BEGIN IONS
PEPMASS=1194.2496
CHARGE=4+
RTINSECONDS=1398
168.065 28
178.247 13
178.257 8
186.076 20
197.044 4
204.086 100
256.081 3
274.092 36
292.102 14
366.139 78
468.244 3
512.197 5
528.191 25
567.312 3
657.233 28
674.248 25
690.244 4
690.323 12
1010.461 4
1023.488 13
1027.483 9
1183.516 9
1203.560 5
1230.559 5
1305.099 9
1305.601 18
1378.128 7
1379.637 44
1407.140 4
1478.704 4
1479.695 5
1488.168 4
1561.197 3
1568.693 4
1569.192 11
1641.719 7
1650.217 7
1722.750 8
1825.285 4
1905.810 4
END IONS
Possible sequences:
  NVSC[Carbamidomethyl]PQLEVPVC[Carbamidomethyl]PSGFQLSC[Carbamidomethyl]K, glycosylated (about 2368 Da of glycan, composition uncertain): 90%
Observed mass: 4772.969 Da
Annotated peaks: y9 (1023.488); y10 (1183.516); y12 (1379.637); y12 2+ (690.323); y13 (1478.704); b9 (1027.483); b9-NH3 (1010.461); ox HexNAc-2H2O (168.065); ox HexNAc-H2O (186.076); ox HexNAc (204.086); ox NeuAc-H2O (274.092); ox NeuAc (292.102); ox HexHexNAc (366.139); ox HexHexNAcFuc (512.197); ox Hex2HexNAc (528.191); ox HexHexNAcNeuAc (657.233); Y0 2+ (1203.560); Y1 2+ (1305.099); Y1+Fuc 2+ (1378.128); Y4 2+ (1568.693); PQLE internal (468.244); PQLEV internal (567.312); Y1 2+ iso1 (1305.601); y13 iso1 (1479.695); Y4 2+ iso1 (1569.192)

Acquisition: Species of origin: Homo sapiens. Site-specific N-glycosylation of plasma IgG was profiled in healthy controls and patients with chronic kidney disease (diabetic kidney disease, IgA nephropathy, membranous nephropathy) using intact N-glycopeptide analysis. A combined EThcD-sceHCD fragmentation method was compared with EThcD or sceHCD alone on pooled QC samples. Experimental condition: material: blood plasma IgG; clinical group: healthy control. Cleavage enzyme: trypsin. Tandem mass spectra were obtained on Orbitrap Fusion Lumos by means of HCD fragmentation.